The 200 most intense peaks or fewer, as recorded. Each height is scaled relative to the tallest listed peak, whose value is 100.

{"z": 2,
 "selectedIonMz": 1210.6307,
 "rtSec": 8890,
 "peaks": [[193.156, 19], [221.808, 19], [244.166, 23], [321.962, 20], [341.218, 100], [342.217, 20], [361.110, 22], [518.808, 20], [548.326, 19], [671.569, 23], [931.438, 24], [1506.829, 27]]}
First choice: IVNDELTEIMGGQNQPLNLPPK
How sure: 0.60
Alternative assignments: anything else, probability 0.40
Assignments: 244.166 (y2), 341.218 (y3), 1506.829 (y14)

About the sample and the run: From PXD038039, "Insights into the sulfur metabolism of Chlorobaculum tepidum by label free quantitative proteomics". Material from Chlorobaculum tepidum TLS was analysed. Recorded for this sample: material: whole cell lysate; time: 40 hours post incubation. Enzyme used for proteolysis: trypsin. Fragmentation = HCD.